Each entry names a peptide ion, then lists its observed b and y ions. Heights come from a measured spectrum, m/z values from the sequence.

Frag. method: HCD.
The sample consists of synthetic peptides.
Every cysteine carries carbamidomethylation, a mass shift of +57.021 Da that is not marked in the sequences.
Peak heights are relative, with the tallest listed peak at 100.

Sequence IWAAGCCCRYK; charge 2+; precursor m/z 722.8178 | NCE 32
147.113 6.0 y1
300.171 48.0 b2
371.208 24.0 b3
466.277 5.0 y3
502.199 7.0 y7++
537.718 18.0 y8++
573.236 30.0 y9++
666.276 39.0 y10++
786.339 8.0 y5
946.369 9.0 y6
1003.391 38.0 y7
1074.428 53.0 y8
1145.465 100.0 y9
1331.544 7.0 y10

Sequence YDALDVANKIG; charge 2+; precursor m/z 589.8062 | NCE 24
189.123 20.0 y2
279.098 91.0 b2
317.218 13.0 y3
350.135 100.0 b3
415.243 1.0 y8++
431.261 17.0 y4
450.761 3.0 y9++
463.219 20.0 b4
495.748 29.0 b9++
502.298 48.0 y5
552.290 15.0 b10++
578.246 23.0 b5
601.367 29.0 y6
677.314 24.0 b6
716.394 72.0 y7
748.351 11.0 b7
829.478 23.0 y8
862.394 9.0 b8
900.515 33.0 y9
990.489 46.0 b9
1015.542 11.0 y10

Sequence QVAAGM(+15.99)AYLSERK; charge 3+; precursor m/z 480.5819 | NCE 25
147.113 2.0 y1
152.111 1.0 y2++
228.134 7.0 b2
260.148 2.0 y4++
299.171 1.0 b3
303.214 5.0 y2
316.690 4.0 y5++
398.222 5.0 y6++
432.257 3.0 y3
433.740 6.0 y7++
507.258 7.0 y8++
519.289 23.0 y4
535.769 79.0 y9++
571.287 57.0 y10++
606.806 100.0 y11++
632.373 26.0 y5
645.302 3.0 b7
656.340 8.0 y12++
795.436 8.0 y6
866.473 6.0 y7

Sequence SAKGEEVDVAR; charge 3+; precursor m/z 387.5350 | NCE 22
159.076 5.0 b2
173.116 2.0 y3++
175.119 4.0 y1
230.629 5.0 y4++
246.156 22.0 y2
280.164 6.0 y5++
287.171 1.0 b3
301.643 9.0 b6++
345.224 29.0 y3
351.177 2.0 b7++
408.690 6.0 b8++
460.251 100.0 y4
473.235 7.0 b5
501.764 6.0 y9++
537.283 3.0 y10++
559.320 11.0 y5
602.278 70.0 b6
701.346 6.0 b7
816.373 8.0 b8